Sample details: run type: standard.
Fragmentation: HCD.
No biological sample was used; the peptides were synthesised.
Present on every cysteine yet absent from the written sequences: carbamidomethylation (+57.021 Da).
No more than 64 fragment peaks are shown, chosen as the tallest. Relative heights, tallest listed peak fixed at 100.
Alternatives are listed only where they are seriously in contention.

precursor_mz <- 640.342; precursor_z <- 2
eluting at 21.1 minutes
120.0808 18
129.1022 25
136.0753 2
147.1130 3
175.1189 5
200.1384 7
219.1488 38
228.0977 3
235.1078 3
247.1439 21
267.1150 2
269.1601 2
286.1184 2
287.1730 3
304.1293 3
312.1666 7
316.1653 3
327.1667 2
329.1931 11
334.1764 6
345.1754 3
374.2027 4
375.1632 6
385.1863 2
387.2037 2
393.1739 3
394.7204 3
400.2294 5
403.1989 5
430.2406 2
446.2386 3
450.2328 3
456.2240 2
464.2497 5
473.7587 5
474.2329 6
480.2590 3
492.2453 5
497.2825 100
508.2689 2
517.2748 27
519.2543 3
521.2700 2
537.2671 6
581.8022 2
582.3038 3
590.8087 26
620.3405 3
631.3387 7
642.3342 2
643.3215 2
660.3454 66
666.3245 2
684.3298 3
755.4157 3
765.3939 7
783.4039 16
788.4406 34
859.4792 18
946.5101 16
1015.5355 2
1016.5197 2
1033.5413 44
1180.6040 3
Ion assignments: 120.0808: immonium F; 136.0753: immonium Y; 175.1189: y1; 200.1384: int(AK); 219.1488: a2; 235.1078: int(FS); 247.1439: b2; 269.1601: int(SAK-18); 287.1730: int(SAK); 312.1666: y3-17; 316.1653: b3-18; 329.1931: y3; 334.1764: b3; 374.2027: int(SSAK); 393.1739: int(FSSA); 394.7204: y7^2+; 400.2294: y4; 403.1989: b4-18; 430.2406: y8^2+; 450.2328: int(SAKY); 464.2497: a5; 473.7587: y9^2+; 474.2329: b5-18; 480.2590: y5-17; 492.2453: b5; 497.2825: y5; 508.2689: y10-18^2+; 517.2748: y10^2+; 581.8022: y11-18^2+; 582.3038: y11-18^2+ isotope; 590.8087: y11^2+; 620.3405: b6; 631.3387: parent-18^2+; 643.3215: y6-17; 660.3454: y6; 765.3939: b7-18; 783.4039: b7; 788.4406: y7; 859.4792: y8; 946.5101: y9; 1015.5355: y10-18; 1016.5197: y10-17; 1033.5413: y10; 1180.6040: y11
Match: VFSSAKYPAPGR (0.99)
Chemical formula: C59H90N16O16 | Calculated mass: 1278.6721 Da | Intensity explained: 88% | Backbone bonds with an ion: 10 of 11 | Precursor neutral mass: 1278.669 Da | Residues whose order the peaks leave open: P10-G11